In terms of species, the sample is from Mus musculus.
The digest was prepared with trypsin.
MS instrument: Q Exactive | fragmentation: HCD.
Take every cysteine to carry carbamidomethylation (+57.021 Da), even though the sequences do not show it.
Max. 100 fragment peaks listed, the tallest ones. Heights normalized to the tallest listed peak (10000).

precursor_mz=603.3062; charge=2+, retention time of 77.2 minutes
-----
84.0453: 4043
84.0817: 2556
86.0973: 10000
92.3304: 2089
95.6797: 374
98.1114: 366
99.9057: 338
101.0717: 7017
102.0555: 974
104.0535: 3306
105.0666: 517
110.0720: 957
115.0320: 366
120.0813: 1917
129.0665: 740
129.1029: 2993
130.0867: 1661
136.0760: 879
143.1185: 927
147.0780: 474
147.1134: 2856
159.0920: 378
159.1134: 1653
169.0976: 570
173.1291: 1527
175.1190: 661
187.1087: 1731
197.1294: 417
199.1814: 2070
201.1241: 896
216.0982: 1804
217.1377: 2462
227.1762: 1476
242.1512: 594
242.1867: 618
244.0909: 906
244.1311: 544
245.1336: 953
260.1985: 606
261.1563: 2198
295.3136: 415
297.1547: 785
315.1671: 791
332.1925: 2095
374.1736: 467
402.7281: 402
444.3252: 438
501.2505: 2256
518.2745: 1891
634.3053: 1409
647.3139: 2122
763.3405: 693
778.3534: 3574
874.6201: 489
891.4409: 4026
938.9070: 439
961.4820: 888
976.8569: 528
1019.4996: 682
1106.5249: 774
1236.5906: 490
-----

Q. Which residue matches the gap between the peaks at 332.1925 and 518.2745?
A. Gap 186.0820: tryptophan (W), residue mass 186.0793.

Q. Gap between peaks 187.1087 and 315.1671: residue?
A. The observed gap, 128.0584, agrees with the residue mass of glutamine (Q), 128.0586.

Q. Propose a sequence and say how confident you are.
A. VSQLMEWANK
Probability: 99%

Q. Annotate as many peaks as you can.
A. immonium L/I = 86.0973, immonium Q = 101.0717, immonium E-H2O = 84.0453, y7 = 891.4409, y6 = 778.3534, immonium M = 104.0535, y1-H2O = 129.1029, y1 = 147.1134, immonium K-NH3 = 84.0817, internal LM-CO = 217.1377, y4-NH3 = 501.2505, y2 = 261.1563, y5 = 647.3139, y3 = 332.1925, y4 = 518.2745, internal SQ = 216.0982, b2 = 187.1087, y1-NH3 = 130.0867, a2 = 159.1134, immonium E = 102.0555, internal LM = 245.1336, b3 = 315.1671, b3-H2O = 297.1547, y9 = 1106.5249, y8 = 1019.4996, internal QL = 242.1512, b2-H2O = 169.0976, y2-NH3 = 244.1311, internal LME = 374.1736, immonium W = 159.0920

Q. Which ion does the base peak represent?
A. m/z 86.0973 is immonium L/I: the immonium ion of leucine or isoleucine.

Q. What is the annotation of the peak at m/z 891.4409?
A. What appears at m/z 891.4409 is y7, namely the last 7 residues (LMEWANK), charge 1+.

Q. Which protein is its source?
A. Dolichyl-diphosphooligosaccharide--protein glycosyltransferase subunit MAGT1 (Magt1, Q9CQY5), residues 41 to 50.